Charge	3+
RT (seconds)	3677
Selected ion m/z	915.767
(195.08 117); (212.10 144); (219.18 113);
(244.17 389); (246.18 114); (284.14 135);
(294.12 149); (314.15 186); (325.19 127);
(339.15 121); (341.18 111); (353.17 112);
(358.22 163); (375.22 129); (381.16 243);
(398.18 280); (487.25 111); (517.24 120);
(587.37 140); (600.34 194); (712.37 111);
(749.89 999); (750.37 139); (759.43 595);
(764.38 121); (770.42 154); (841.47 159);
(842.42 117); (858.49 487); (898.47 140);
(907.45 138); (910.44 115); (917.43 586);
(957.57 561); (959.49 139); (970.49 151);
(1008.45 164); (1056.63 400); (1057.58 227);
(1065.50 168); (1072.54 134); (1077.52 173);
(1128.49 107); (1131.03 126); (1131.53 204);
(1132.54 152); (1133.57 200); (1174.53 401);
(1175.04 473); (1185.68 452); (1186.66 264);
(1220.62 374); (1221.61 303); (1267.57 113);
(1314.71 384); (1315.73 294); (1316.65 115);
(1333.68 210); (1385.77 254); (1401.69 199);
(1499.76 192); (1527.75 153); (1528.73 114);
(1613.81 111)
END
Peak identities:
ion	m/z
b2-NH3	195.08
b2	212.10
y2	244.17
y3-NH3	341.18
b3-NH3	381.16
b3	398.18
y4	487.25
y5	600.34
y13^2	764.38
y8	841.47
y18^2	1065.50
y19^2	1131.03
y19^2 M+1	1131.53
y10	1133.57
y20^2	1174.53
y11	1220.62
y21^2	1267.57
y12-NH3	1316.65
y12	1333.68
y13	1527.75
Hits:
1. NPWSMDENLMH(+57.02)ISYEAGILENPK: high, 85%
2. something unlisted: very low, 15%
Chemical formula: C120H181N31O39S2
Share of listed intensity explained: 27%
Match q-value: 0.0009
From protein: Argininosuccinate synthase (ASS1, P00966)
Order taken from the database: N1-P2, D6-M10, Y14-E15, A16-I18, E20-N21, P22-K23

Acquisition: Sample from Homo sapiens. Pediatric focal segmental glomerulosclerosis patients were compared by steroid response to find proteins and pathways linked to steroid resistance. Formalin-fixed paraffin-embedded renal biopsies from steroid-sensitive and steroid-resistant patients were profiled by label-free LC-MS/MS proteomics. Recorded for this sample: material: kidney biopsy, formalin-fixed paraffin-embedded; clinical group: focal segmental glomerulosclerosis (children). Proteolysis: trypsin. These are HCD spectra acquired on Q Exactive HF.